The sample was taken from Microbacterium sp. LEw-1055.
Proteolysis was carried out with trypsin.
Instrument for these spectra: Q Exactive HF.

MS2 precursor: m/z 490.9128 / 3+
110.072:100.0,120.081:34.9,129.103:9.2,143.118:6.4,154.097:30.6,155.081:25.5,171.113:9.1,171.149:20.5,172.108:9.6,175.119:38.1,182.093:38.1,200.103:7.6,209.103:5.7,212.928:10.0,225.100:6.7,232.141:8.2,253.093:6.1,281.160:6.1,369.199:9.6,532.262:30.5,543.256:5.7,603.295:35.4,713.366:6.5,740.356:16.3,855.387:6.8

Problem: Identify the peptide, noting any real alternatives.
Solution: QAVVAFDHAYHGR
Match probability: 99%

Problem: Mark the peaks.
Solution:
175.119: y1 +R
232.141: y2 +G
369.199: y3 +H
532.262: y4 +Y
603.295: y5 +A
740.356: y6 +H
855.387: y7 +D
200.103: b2 +QA
182.093: b2-H2O
281.160: b3-H2O
713.366: b7-H2O
543.256: b10-NH3(2+)
172.108: a2
143.118: int AV-CO
171.113: int AV
209.103: int HA
225.100: int DH-CO
253.093: int DH
110.072: imm(H)
120.081: imm(F)

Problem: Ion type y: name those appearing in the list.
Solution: y1, y2, y3, y4, y5, y6 and y7.